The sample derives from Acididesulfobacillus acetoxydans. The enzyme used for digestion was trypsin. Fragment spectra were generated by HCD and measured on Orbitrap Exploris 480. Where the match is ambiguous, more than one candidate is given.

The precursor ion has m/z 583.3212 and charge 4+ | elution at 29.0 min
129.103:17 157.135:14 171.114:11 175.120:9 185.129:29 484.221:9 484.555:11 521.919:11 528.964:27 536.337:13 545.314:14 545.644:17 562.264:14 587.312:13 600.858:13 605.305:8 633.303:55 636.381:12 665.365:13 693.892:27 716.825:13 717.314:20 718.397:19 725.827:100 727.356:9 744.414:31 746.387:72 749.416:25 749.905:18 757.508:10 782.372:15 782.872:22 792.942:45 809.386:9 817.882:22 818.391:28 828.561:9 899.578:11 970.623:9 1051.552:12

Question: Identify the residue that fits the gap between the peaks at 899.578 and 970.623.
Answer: Measured gap 71.045 versus residue mass 71.037: a match to alanine (A).

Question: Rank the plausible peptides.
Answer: {"RFEEALPTDAETAAAALKKAAR": "almost certain"}

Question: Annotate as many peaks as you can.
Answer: int(AL-28) at 157.14, y1 at 175.12, int(AL) at 185.13, y16(3+) at 528.96, y11(2+) at 536.34, b4 at 562.26, y12(2+) at 600.86, a5 at 605.31, b5 at 633.30, y13(2+) at 636.38, y14(2+) at 693.89, y15(2+) at 744.41, b6 at 746.39, y7 at 757.51, y16(2+) at 792.94, y9 at 899.58, y10 at 970.62